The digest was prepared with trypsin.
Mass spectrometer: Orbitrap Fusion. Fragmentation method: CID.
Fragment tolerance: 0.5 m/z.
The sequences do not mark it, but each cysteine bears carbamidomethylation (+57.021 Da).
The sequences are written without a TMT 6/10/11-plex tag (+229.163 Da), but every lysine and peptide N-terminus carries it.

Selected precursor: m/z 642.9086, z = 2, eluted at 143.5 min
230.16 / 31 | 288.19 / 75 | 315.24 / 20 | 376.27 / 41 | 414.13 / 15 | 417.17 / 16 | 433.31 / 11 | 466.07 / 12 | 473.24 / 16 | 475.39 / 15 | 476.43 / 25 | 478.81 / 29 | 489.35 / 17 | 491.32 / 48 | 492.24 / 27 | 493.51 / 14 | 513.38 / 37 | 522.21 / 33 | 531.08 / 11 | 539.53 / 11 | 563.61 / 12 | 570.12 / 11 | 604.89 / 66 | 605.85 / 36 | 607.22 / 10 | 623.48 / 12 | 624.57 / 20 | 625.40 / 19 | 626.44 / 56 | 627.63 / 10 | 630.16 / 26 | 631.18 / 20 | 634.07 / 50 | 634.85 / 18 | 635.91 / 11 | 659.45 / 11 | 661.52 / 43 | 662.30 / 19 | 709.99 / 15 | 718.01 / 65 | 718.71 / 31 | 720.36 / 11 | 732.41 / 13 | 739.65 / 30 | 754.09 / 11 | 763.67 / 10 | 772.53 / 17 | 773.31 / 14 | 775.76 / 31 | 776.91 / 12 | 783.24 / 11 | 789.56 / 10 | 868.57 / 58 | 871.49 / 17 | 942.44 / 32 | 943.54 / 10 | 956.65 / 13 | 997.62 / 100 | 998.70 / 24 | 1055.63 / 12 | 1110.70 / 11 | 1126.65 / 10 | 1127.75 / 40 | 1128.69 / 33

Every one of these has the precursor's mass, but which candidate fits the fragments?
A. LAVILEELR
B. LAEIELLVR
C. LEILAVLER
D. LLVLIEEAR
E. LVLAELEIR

A, sequence LAVILEELR.

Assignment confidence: very strong
Fragment matches: 288.19 y(2)+ | 315.24 a(1)+ | 417.17 y(3)+ | 513.38 b(3)+ | 626.44 b(4)+ | 627.63 b(4)+ M+1 | 634.07 precursor-H2O++ | 659.45 y(5)+ | 739.65 b(5)+ | 772.53 y(6)+ | 868.57 b(6)+ | 871.49 y(7)+ | 942.44 y(8)+ | 943.54 y(8)+ M+1 | 997.62 b(7)+ | 998.70 b(7)+ M+1 | 1110.70 b(8)+